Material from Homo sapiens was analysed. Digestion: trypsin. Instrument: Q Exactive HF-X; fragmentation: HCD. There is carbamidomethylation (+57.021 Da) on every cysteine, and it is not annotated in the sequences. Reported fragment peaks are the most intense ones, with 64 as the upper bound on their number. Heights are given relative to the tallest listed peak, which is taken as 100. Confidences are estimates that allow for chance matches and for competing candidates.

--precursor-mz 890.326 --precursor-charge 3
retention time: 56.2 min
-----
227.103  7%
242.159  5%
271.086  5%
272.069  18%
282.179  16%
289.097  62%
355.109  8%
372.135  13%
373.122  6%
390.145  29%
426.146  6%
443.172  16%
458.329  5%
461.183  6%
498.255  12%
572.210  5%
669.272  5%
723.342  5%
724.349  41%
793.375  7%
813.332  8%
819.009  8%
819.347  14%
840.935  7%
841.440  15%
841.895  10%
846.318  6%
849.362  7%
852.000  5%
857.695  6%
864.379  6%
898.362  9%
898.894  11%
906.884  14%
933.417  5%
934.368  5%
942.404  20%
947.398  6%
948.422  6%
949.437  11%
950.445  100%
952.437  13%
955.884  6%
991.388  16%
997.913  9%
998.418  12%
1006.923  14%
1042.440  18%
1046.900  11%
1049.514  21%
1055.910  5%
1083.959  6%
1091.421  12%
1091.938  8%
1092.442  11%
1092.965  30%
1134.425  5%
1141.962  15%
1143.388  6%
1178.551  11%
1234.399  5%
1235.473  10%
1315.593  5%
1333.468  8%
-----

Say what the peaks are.
282.179  y2
498.255  y4
724.349  y6
950.445  y8
1049.514  y9
1178.551  y10
289.097  b2
390.145  b3
461.183  b4
933.417  y8-NH3
898.362  y15-H3PO4++
991.388  y17-H3PO4++
1055.910  y18-H3PO4++
1091.421  y19-H3PO4++
1141.962  y20-H3PO4++
271.086  b2-H2O
272.069  b2-NH3
372.135  b3-H2O
373.122  b3-NH3
443.172  b4-H2O
572.210  b5-H2O
227.103  internal-PE
669.272  internal-PEPESE

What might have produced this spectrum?
1) CQTAEADS[Phospho]ES[Phospho]DHEVPEPESEMK[Label:2H(4)], probability 0.99

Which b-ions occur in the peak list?
b2, b3 and b4.